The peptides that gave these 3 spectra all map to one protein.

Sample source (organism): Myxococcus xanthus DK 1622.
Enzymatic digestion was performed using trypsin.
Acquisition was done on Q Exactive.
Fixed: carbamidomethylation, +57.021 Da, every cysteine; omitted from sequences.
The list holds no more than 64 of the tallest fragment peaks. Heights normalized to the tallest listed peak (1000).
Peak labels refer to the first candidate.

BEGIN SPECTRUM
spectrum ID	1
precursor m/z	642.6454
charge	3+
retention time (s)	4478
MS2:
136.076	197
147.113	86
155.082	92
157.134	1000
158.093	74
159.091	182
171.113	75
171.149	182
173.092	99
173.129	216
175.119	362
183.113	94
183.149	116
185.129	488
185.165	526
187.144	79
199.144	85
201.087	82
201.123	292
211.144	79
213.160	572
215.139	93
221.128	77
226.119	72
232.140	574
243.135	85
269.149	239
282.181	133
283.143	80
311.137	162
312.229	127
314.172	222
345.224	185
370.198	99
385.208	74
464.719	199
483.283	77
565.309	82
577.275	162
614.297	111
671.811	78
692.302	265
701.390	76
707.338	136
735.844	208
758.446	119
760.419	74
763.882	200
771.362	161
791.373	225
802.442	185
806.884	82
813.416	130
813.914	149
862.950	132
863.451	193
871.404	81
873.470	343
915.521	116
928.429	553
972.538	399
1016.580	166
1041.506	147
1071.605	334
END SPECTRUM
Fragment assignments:
175.119	y1 +R
232.140	y2 +G
577.275	y5 +VMD
692.302	y6 +D
791.373	y7 +V
928.429	y8 +H
464.719	y8²⁺
1041.506	y9 +I
614.297	y10²⁺ +W
671.811	y11²⁺ +D
707.338	y12²⁺ +A
735.844	y13²⁺ +G
771.362	y14²⁺ +A
806.884	y15²⁺ +A
871.404	y16²⁺ +E
185.129	b2 +AI
314.172	b3 +E
385.208	b4 +A
158.093	y1-NH3
157.134	a2
173.092	int EA-CO
201.087	int EA
215.139	int IE-CO
243.135	int IE
159.091	immonium W
Top hit: AIEAAGADWIHVDVMDGR
Match probability: 99%

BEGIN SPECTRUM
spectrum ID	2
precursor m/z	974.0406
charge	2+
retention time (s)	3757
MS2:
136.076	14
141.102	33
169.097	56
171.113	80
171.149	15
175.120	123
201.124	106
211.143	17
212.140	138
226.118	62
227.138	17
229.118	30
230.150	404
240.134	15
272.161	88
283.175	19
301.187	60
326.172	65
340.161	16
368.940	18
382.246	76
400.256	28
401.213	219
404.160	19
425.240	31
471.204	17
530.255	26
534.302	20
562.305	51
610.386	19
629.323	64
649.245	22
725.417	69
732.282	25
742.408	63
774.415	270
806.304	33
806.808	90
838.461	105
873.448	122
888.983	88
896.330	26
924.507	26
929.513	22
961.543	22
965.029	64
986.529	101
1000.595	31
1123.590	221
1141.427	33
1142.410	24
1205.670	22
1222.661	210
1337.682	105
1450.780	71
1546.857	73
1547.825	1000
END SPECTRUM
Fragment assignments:
175.120	y1 +R
401.213	y3 +PE
530.255	y4 +E
629.323	y5 +V
742.408	y6 +I
873.448	y7 +M
986.529	y8 +L
1123.590	y9 +H
562.305	y9²⁺
1222.661	y10 +V
1337.682	y11 +D
1450.780	y12 +L
1547.825	y13 +P
774.415	y13²⁺
838.461	y14²⁺ +K
888.983	y15²⁺ +T
924.507	y16²⁺ +A
171.113	b2 +VA
272.161	b3 +T
400.256	b4 +K
610.386	b6 +PL
725.417	b7 +D
961.543	b9 +VH
1205.670	b11 +LM
1546.857	b14 +IVE
382.246	b4-H2O
965.029	p-H2O²⁺
201.124	int LD-CO
211.143	int PL
212.140	int TK-H2O
229.118	int LD
230.150	int TK
283.175	int ATK-H2O
301.187	int ATK
326.172	int PLD
425.240	int PLDV
Top hit: VATKPLDVHLMIVEPER
Match probability: 99%

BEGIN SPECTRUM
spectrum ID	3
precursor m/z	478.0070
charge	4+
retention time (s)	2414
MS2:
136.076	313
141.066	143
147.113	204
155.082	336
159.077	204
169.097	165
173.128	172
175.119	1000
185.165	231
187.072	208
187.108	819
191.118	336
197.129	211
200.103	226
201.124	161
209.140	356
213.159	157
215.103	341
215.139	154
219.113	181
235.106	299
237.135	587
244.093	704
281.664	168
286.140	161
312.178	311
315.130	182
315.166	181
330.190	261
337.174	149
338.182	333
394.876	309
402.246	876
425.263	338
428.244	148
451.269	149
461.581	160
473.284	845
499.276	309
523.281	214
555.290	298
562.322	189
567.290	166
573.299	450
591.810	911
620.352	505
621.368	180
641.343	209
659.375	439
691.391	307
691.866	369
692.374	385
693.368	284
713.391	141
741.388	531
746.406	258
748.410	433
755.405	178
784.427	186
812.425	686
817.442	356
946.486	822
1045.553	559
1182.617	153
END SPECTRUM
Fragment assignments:
175.119	y1 +R
312.178	y2 +H
425.263	y3 +L
562.322	y4 +H
281.664	y4²⁺
659.375	y5 +P
330.190	y5²⁺
746.406	y6 +S
817.442	y7 +A
946.486	y8 +E
1045.553	y9 +V
523.281	y9²⁺
1182.617	y10 +H
591.810	y10²⁺
394.876	y10³⁺
641.343	y11²⁺ +V
691.866	y12²⁺ +T
461.581	y12³⁺
748.410	y13²⁺ +L
499.276	y13³⁺
200.103	b3 +AGA
315.130	b4 +D
573.299	b12-H2O²⁺
244.093	int GAD
286.140	int ADV
338.182	int TVH
451.269	int LTVH
692.374	y12²⁺ 13C
Top hit: AGADVLTVHVEASPHLHR
Match probability: 99%

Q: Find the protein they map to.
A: Ribulose-phosphate 3-epimerase (rpe, Q1CYV1).

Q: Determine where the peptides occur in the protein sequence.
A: AIEAAGADWIHVDVMDGR (26-43), VATKPLDVHLMIVEPER (61-77), AGADVLTVHVEASPHLHR (85-102).

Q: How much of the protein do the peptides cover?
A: Residues covered: 53; residues in the protein: 219; coverage: 24%.